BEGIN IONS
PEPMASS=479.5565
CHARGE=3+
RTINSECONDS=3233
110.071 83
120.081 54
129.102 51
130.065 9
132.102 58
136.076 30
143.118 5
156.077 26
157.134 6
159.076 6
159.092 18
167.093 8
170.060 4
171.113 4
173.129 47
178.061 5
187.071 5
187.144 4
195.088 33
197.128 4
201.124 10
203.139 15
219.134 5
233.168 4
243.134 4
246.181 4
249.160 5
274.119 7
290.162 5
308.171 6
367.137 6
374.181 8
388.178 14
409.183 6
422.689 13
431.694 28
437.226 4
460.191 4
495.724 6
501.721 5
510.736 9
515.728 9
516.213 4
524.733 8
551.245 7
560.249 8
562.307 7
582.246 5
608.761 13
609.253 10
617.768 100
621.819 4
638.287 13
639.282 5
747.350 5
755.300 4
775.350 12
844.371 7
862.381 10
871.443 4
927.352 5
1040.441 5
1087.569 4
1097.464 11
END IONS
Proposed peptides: {"HGLGDTGHSWADAL": "almost certain"}
Molecular formula: C62H89N19O21; Calculated mass: 1435.6480 Da; Mass error: -0.3 ppm; Share of listed intensity explained: 57%; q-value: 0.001; Protein: Acyl-protein thioesterase 2 (LYPLA2, O95372); Position in protein: 31-44; Order taken from the database: H1-G2, G4-G7
Peak assignments: 132.102 (y1), 203.139 (y2), 195.088 (b2), 308.171 (b3), 638.287 (b7), 775.350 (b8), 388.178 (b8^2), 862.381 (b9), 431.694 (b9^2), 524.733 (b10^2), 560.249 (b11^2), 617.768 (b12^2), 290.162 (b3-H2O), 844.371 (b9-H2O), 422.689 (b9-H2O^2), 515.728 (b10-H2O^2), 551.245 (b11-H2O^2), 608.761 (b12-H2O^2), 167.093 (a2), 747.350 (a8), 143.118 (internal-GL-CO), 159.076 (internal-TG), 171.113 (internal-GL), 187.071 (internal-AD), 274.119 (internal-SW), 110.071 (Imm-H), 159.092 (Imm-W)

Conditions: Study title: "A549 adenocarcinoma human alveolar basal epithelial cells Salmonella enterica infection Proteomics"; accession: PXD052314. The study covers Escherichia coli and Homo sapiens. Experimental condition: strain: A549; material: cells. The workflow contained no protease digestion step. The instrument was Orbitrap Exploris 480, and the fragmentation method was HCD.